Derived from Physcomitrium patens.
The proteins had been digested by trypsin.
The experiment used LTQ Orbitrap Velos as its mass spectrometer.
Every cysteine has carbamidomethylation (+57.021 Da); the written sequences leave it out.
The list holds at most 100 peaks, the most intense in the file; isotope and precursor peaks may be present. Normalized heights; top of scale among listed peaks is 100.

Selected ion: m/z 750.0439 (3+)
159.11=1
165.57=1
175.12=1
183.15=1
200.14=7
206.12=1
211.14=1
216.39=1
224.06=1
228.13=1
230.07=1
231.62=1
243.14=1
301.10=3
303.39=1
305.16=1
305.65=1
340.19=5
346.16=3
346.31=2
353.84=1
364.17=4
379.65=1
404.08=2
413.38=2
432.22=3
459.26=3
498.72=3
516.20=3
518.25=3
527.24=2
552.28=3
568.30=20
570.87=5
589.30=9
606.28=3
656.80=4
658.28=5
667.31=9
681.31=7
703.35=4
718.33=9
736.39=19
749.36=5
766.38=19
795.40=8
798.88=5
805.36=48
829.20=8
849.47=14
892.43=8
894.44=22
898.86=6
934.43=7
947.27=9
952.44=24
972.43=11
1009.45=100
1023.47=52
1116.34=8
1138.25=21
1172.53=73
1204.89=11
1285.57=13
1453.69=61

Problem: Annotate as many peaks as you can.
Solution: y1 175.12 | y4 518.25 | y5 589.30 | y6 718.33 | y7 805.36 | y8 952.44 | y9 1009.45 | y10 1172.53 | y13 1453.69 | b2 228.13 | y8-H2O 934.43 | a2 200.14 | internal-IP-CO 183.15 | internal-IP 211.14 | internal-PLE 340.19 | internal-PLELD 568.30

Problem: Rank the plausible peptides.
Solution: NIPLELDPALYGFSEADLDR
How sure: 0.99

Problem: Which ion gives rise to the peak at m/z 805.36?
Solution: What appears at m/z 805.36 is y7, namely the last 7 residues (SEADLDR), charge 1+.

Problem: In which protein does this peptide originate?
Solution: 2-oxoglutarate dehydrogenase, mitochondrial (LOC112275989, A0A2K1IIE6), residues 170 to 189.